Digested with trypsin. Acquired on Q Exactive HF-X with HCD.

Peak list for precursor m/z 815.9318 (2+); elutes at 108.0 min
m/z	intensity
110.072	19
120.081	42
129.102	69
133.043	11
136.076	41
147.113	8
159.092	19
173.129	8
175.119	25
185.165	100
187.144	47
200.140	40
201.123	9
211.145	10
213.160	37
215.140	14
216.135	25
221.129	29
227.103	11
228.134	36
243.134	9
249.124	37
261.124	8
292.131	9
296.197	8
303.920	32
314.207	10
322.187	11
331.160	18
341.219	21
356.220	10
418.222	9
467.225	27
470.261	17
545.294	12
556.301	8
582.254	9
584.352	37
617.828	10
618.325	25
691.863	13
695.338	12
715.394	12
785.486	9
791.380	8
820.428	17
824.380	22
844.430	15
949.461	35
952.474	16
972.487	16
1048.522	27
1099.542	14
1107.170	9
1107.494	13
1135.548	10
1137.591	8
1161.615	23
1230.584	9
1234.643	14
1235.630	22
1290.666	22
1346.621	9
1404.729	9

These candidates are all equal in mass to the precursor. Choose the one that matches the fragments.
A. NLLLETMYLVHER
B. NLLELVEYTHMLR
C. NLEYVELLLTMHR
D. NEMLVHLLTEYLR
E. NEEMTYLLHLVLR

The peptide is NLLELVEYTHMLR (B). Match counts for b and y ions: 5 for A, 10 for B, 2 for C, 1 for D and 1 for E.

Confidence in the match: 0.99
Peaks accounted for:
  110.072 imm. H
  136.076 imm. Y
  175.119 y1
  200.140 a2
  228.134 b2
  341.219 b3
  356.220 int(LLE)
  470.261 b4
  556.301 y4
  820.428 y6
  949.461 y7
  1048.522 y8
  1161.615 y9
  1290.666 y10
Likely interfering peptide: LVTISKDPYEAC[Carbamidomethyl]DGAHALVIC[Carbamidomethyl]TEWDMFKELDYER, charge 5, m/z 815.79; its peaks: b2 213.160, b3 314.207, y3 467.225, y4 582.254, y5 695.338, y6 824.380, y7 952.474, y8 1099.542, y9 1230.584